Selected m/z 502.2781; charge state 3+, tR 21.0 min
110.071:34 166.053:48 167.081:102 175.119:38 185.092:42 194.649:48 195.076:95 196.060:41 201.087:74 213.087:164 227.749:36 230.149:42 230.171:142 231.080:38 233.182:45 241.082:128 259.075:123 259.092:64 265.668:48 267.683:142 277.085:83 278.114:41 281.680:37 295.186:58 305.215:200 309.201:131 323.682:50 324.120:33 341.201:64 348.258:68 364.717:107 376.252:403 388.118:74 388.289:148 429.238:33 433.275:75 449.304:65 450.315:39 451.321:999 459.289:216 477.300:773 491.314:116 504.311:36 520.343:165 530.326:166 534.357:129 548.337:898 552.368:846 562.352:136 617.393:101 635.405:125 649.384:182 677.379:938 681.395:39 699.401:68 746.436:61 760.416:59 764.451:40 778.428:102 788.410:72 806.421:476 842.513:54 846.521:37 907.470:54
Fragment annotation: 451.321 -> y1 | 552.368 -> y2 | 699.401 -> y3 | 376.252 -> b1 | 477.300 -> b2 | 548.337 -> b3 | 677.379 -> b4 | 806.421 -> b5 | 534.357 -> y2-18 | 267.683 -> y2-18^2+ | 635.405 -> y3-64 | 681.395 -> y3-18 | 341.201 -> y3-18^2+ | 764.451 -> y4-64 | 459.289 -> b2-18 | 530.326 -> b3-18 | 788.410 -> b5-18 | 348.258 -> a1 | 449.304 -> a2 | 520.343 -> a3 | 649.384 -> a4 | 778.428 -> a5 | 201.087 -> int(AE) | 241.082 -> int(EE-18) | 259.075 -> int(EM[Oxidation]-18) | 259.092 -> int(EE) | 277.085 -> int(EM[Oxidation]) | 305.215 -> cleaved tag
Ranking:
* [TMTpro]-ATAEEM[Oxidation]TK[TMTpro]	99%
Elemental formula: C51[13C]14H111N11[15N]4O22S | Theoretical neutral mass: 1503.8100 Da | Mass error: +1.6 ppm | Backbone bonds with an ion: 7 of 7 | Precursor neutral mass: 1503.812 Da | Order not fixed by the main ion series: none

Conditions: Sample organism: Homo sapiens. Sample conditions: material: cells. The proteins were cleaved with trypsin. Method used for fragmentation: HCD.